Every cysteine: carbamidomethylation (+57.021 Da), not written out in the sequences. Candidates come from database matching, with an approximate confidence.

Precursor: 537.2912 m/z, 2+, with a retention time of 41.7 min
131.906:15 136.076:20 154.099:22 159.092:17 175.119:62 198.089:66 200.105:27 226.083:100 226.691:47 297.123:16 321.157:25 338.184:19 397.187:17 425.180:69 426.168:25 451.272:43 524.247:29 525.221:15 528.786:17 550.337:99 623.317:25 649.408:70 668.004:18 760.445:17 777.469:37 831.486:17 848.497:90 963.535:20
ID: QD[Dehydrated]AQVVLYR
Reliability: 0.80
Competing matches: n/a
Peak annotations:
- y1, 175.119
- y2, 338.184
- y3, 451.272
- y4, 550.337
- y5, 649.408
- y6, 777.469
- y7, 848.497
- b2, 226.083
- b3, 297.123
- b4, 425.180
- b5, 524.247
- b6, 623.317
- y2-NH3, 321.157
- y6-NH3, 760.445
- y7-NH3, 831.486
- a2, 198.089
- a4, 397.187
- precursor-NH3++, 528.786
- int. AQ, 200.105
- imm(Y), 136.076

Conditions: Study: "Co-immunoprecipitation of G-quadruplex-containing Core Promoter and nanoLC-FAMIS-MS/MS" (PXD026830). The sample was taken from Homo sapiens. Sample conditions: strain: HEK293T; material: nuclear extract; extract: pull-down with biotinylated G4-containing core promoter DNA; treatment: vehicle (DMSO). The peptides result from digestion with trypsin. Setup: Orbitrap Exploris 480, HCD.